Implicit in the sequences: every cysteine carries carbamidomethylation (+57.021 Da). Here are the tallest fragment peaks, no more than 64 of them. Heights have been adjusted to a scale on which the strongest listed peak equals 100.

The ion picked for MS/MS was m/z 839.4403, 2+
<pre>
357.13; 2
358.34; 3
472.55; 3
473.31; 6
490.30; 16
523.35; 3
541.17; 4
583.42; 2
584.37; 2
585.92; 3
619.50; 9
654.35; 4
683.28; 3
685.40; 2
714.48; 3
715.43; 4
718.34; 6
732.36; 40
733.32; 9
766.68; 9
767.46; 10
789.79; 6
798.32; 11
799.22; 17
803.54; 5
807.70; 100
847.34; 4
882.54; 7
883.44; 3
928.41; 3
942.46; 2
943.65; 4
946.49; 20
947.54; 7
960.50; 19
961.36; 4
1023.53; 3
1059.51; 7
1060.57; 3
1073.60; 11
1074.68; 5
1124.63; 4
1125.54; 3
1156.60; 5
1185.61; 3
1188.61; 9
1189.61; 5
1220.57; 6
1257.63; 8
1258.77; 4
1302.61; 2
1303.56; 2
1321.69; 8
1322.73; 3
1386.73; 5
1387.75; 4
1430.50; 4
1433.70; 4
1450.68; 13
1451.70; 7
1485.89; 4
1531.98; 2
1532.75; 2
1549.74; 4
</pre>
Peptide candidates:
1. KVETM[Oxidation]LLDLENQTK 0.99
Formula: C71H124N18O26S | Precursor mass error: +0.3 ppm | Matched intensity: 51% | Cleavages seen: 11 of 13 | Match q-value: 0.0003 | Source protein: Methyl-accepting chemotaxis protein McpC (mcpC, P54576) | Taxon: Bacillus subtilis
Identified fragments:
<pre>
357.13; 2 "b3"
358.34; 3 "none"
472.55; 3 "none"
473.31; 6 "y4-NH3"
490.30; 16 "y4"
523.35; 3 "none"
541.17; 4 "none"
583.42; 2 "none"
584.37; 2 "none"
585.92; 3 "none"
619.50; 9 "y5"
654.35; 4 "none"
683.28; 3 "none"
685.40; 2 "none"
714.48; 3 "none"
715.43; 4 "y6-NH3"
718.34; 6 "b6"
732.36; 40 "y6"
733.32; 9 "y6 M+1"
766.68; 9 "b13++ or y13-H2O++"
767.46; 10 "none"
789.79; 6 "none"
798.32; 11 "none"
799.22; 17 "none"
803.54; 5 "a7"
807.70; 100 "none"
847.34; 4 "y7"
882.54; 7 "none"
883.44; 3 "none"
928.41; 3 "b8-H2O"
942.46; 2 "y8-H2O"
943.65; 4 "none"
946.49; 20 "b8"
947.54; 7 "b8 M+1"
960.50; 19 "y8"
961.36; 4 "y8 M+1"
1023.53; 3 "none"
1059.51; 7 "b9"
1060.57; 3 "b9 M+1"
1073.60; 11 "y9"
1074.68; 5 "y9 M+1"
1124.63; 4 "none"
1125.54; 3 "none"
1156.60; 5 "none"
1185.61; 3 "none"
1188.61; 9 "b10"
1189.61; 5 "b10 M+1"
1220.57; 6 "y10"
1257.63; 8 "none"
1258.77; 4 "none"
1302.61; 2 "b11"
1303.56; 2 "none"
1321.69; 8 "y11"
1322.73; 3 "y11 M+1"
1386.73; 5 "none"
1387.75; 4 "none"
1430.50; 4 "none"
1433.70; 4 "y12-NH3"
1450.68; 13 "y12"
1451.70; 7 "y12 M+1"
1485.89; 4 "none"
1531.98; 2 "none"
1532.75; 2 "none"
1549.74; 4 "y13"
</pre>

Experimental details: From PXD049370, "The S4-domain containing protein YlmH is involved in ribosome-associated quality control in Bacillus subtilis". Taxonomy: Bacillus subtilis subsp. subtilis str. 168. FLAG-tagged protein pulled down with anti-FLAG M2 beads from LB-grown cells, SDS-PAGE, in-gel trypsin digestion, C18 cleanup; Easy-nLC 1200, 50 cm C18 column, 60 min gradient, Q Exactive Plus, HCD, label-free. Experimental condition: strain: 168; material: cells; medium: LB; extract: anti-FLAG affinity pull-down, in-gel tryptic digest. Peptides were generated by digestion with trypsin. The instrument in this experiment was Q Exactive Plus. Fragment m/z values are accurate only to about 0.5.